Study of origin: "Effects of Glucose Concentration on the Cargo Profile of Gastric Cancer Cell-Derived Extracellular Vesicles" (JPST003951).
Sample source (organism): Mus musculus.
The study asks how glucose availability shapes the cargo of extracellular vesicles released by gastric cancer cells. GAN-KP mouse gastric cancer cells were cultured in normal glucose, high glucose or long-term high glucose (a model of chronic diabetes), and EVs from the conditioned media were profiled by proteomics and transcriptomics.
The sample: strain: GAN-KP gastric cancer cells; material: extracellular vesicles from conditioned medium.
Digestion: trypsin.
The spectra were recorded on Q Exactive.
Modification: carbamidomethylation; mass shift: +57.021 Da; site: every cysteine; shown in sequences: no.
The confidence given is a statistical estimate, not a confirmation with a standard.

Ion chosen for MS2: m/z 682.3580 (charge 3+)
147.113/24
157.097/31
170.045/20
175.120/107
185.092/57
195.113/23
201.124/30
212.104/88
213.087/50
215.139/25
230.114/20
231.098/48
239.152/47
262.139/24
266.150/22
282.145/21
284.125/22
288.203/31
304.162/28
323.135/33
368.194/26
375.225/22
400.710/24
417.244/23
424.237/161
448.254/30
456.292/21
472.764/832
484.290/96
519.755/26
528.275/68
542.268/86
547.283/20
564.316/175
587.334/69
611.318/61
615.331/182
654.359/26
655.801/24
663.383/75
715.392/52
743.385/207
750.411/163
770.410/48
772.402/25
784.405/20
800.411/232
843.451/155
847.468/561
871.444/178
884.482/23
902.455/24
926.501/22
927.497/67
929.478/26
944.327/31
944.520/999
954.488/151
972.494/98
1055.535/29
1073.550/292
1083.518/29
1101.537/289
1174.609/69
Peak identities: {"y1": 175.120, "y2": 304.162, "y3": 417.244, "y4": 564.316, "y5": 663.383, "y6": 750.411, "y7": 847.468, "y7^2": 424.237, "y8": 944.520, "y8^2": 472.764, "y9": 1073.550, "y10": 1174.609, "b4": 484.290, "b5": 615.331, "b6": 743.385, "b7": 800.411, "b7^2": 400.710, "b8": 871.444, "b9": 972.494, "b10": 1101.537, "y4-NH3": 547.283, "y8-H2O": 926.501, "y8-NH3": 927.497, "y9-H2O": 1055.535, "y9-H2O^2": 528.275, "b2-NH3": 239.152, "b3-NH3": 368.194, "b9-H2O": 954.488, "b10-H2O": 1083.518, "b10-H2O^2": 542.268, "a4": 456.292, "a5": 587.334, "a6": 715.392, "a8": 843.451, "internal-PS-CO": 157.097, "internal-PS": 185.092, "internal-PP": 195.113, "internal-GAT-H2O": 212.104, "internal-TE-H2O": 213.087, "internal-GAT": 230.114, "internal-TE": 231.098, "internal-PPS": 282.145}
Putative peptide: VREVMQGATEPPSVFLER 0.99
Chemical formula: C89H145N25O28S; Mass error: +5.4 ppm; Explained intensity: 91%; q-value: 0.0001; Measured neutral mass: 2044.052 Da; Residues the ladder does not order: V1-V4